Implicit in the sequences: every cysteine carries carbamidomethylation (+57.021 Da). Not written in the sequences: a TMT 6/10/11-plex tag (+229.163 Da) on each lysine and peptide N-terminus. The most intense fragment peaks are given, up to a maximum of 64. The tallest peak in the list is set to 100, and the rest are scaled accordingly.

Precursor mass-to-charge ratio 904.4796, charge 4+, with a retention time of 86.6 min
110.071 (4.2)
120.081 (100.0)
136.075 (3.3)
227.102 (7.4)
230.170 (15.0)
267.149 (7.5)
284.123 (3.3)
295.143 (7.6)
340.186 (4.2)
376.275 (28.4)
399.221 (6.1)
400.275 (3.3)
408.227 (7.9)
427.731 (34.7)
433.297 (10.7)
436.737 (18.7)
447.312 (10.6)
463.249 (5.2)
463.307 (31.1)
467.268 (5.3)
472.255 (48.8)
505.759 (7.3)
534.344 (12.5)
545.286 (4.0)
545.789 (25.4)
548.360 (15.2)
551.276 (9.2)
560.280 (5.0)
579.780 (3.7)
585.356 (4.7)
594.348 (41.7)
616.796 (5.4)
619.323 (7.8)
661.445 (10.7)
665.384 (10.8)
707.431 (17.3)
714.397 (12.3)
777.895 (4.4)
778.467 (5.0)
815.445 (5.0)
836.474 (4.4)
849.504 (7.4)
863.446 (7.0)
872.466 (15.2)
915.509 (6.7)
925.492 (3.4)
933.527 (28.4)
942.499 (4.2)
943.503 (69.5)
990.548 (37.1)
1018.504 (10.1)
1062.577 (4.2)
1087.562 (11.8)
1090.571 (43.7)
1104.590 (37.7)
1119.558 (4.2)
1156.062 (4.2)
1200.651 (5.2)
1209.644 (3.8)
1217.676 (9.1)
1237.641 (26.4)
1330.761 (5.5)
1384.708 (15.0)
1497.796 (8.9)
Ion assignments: y1 = 376.275, y2 = 447.312, y3 = 548.360, y4 = 661.445, b5 = 863.446, internal ADP = 284.123, immonium H = 110.071, immonium F = 120.081, immonium Y = 136.075, whole tag = 230.170
Candidate: YNLENFM(+15.99)VINAVAFDHADPSIFTVLTAK, toss-up, 60%
Neutral mass: 3613.889 Da

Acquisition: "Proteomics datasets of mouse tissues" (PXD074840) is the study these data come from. The sample originates from Mus musculus. Sample conditions: strain: C57BL/6N; sex: male and female mixed in TMT set. Digest: trypsin. Mass spectrometer: Orbitrap Exploris 240. Fragmentation method: HCD.